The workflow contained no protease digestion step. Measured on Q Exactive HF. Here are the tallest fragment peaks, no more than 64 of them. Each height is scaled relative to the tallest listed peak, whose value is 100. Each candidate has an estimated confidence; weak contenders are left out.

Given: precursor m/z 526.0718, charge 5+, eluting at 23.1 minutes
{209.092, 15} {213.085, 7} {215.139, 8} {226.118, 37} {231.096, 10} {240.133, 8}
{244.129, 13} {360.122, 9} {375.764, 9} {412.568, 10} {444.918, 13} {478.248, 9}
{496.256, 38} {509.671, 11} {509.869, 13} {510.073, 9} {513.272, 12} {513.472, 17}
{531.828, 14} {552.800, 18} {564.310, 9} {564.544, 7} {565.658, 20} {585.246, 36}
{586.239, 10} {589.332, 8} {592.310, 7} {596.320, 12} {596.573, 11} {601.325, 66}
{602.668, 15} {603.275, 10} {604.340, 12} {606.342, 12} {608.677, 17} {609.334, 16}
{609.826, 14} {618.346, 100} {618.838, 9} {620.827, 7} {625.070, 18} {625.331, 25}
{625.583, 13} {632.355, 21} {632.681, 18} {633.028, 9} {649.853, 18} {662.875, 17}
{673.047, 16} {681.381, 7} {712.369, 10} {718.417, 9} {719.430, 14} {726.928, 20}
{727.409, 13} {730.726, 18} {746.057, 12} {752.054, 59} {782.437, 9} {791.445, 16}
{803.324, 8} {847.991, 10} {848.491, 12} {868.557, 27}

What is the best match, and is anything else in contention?
[Acetyl]-SDKPDM[Oxidation]AEIEKFDKSKLKKTET
Confidence: almost certain, 99%

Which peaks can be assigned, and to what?
| m/z | ion |
|---|---|
| 231.10 | y2-H2O |
| 360.12 | internal-PDM[Oxidation] |
| 478.25 | y4 |
| 513.27 | precursor-CH4SO^5 |
| 513.47 | precursor-CH4SO^5 13C |
| 531.83 | y9^2 |
| 565.66 | y14^3 |
| 585.25 | b5 |
| 589.33 | y10^2 |
| 606.34 | y5 |
| 608.68 | y15^3 |
| 632.36 | y16^3 |
| 662.88 | y11^2 |
| 718.42 | y12-NH3^2 |
| 719.43 | y6 |
| 726.93 | y12^2 |
| 752.05 | y19^3 |
| 782.44 | y13-H2O^2 |
| 791.45 | y13^2 |
| 803.32 | b7 |
| 847.99 | y14^2 |
| 848.49 | y14^2 13C |

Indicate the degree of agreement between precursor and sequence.
That is an error of +0.7 ppm, since the calculated m/z is 526.0714.

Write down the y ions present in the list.
y4, y5, y6, y9, y10, y11, y12, y13, y14, y15, y16 and y19.

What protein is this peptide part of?
Thymosin beta-4 (TMSB4X, P62328), residues 2 to 23.

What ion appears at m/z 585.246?
m/z 585.246 is due to b5, that is, the first 5 residues (SDKPD), charge 1+.